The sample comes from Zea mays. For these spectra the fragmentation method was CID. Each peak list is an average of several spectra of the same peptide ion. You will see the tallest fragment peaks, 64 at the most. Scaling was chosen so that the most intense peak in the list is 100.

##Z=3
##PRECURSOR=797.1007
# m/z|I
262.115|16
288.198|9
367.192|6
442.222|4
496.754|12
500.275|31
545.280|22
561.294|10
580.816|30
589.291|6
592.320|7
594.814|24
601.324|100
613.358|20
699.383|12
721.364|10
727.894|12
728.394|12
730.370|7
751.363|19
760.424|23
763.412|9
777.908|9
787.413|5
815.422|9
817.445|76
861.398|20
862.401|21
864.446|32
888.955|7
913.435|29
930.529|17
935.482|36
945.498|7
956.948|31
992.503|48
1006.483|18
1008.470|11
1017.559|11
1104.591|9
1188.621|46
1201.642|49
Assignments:
- 288.198: y2 +LR
- 500.275: y4 +PD
- 613.358: y5 +L
- 760.424: y6 +F
- 817.445: y7 +G
- 930.529: y8 +L
- 1017.559: y9 +S
- 1104.591: y10 +S
- 1201.642: y11 +P
- 601.324: y11++
- 699.383: y13++ +PV
- 727.894: y14++ +G
- 763.412: y15++ +A
- 751.363: b7
- 864.446: b8 +I
- 935.482: b9 +A
- 992.503: b10 +G
- 496.754: b10++
- 545.280: b11++ +P
- 1188.621: b12 +V
- 594.814: b12++
- 730.370: b15++ +PSS
- 815.422: b17++ +LG
- 888.955: b18++ +F
- 945.498: b19++ +L
- 592.320: y11-H2O++
- 721.364: b15-H2O++
- 777.908: b16-H2O++
- 442.222: int PSSLG
- 589.291: int PSSLGF
- 728.394: y14++ 13C
Assignment: LSLHDNAIAGPVPSSLGFLPDLR [near certain]
Mods: none
Elemental formula: C108H173N29O32
Calculated monoisotopic mass: 2388.2801 Da
Bonds covered: 14 of 22